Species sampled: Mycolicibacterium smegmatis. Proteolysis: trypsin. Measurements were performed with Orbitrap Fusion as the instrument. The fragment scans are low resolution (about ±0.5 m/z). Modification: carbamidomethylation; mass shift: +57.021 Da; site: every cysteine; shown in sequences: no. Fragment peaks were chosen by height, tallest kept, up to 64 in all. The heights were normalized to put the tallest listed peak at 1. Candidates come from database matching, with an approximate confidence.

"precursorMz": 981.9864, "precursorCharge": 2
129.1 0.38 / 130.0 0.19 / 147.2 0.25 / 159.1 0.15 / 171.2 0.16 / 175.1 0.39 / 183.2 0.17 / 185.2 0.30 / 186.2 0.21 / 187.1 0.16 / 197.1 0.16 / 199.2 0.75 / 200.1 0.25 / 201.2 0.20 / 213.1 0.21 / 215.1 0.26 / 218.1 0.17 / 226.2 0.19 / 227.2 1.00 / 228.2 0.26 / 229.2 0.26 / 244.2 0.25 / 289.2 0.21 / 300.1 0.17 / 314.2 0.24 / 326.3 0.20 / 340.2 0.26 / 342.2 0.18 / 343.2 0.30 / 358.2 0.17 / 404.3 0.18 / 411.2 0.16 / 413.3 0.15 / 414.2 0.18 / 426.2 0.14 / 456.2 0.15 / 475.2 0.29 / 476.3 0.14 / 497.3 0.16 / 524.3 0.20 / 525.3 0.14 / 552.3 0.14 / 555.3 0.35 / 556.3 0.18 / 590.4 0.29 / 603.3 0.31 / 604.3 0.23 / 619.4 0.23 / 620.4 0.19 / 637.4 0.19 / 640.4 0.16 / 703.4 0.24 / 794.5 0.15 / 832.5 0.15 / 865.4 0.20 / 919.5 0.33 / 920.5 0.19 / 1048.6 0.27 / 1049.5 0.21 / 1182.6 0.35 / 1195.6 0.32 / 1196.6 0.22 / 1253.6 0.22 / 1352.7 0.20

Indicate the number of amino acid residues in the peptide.
18 residues in total.

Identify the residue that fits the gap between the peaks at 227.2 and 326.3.
The match is valine (V): gap 99.1, residue mass 99.1.

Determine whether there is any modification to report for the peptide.
None to report.

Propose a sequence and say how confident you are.
ILVENAQFESEIDADAAK
Estimated confidence: 0.99

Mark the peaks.
129.1 = y1-H2O | 147.2 = y1 | 199.2 = a2 | 218.1 = y2 | 227.2 = b2 | 289.2 = y3 | 326.3 = b3 | 404.3 = y4 | 475.2 = y5 | 552.3 = b5-NH3 | 590.4 = y6 | 640.4 = b6 | 703.4 = y7 | 832.5 = y8 | 919.5 = y9 | 920.5 = y9 13C | 1048.6 = y10 | 1049.5 = y10 13C | 1195.6 = y11 | 1196.6 = y11 13C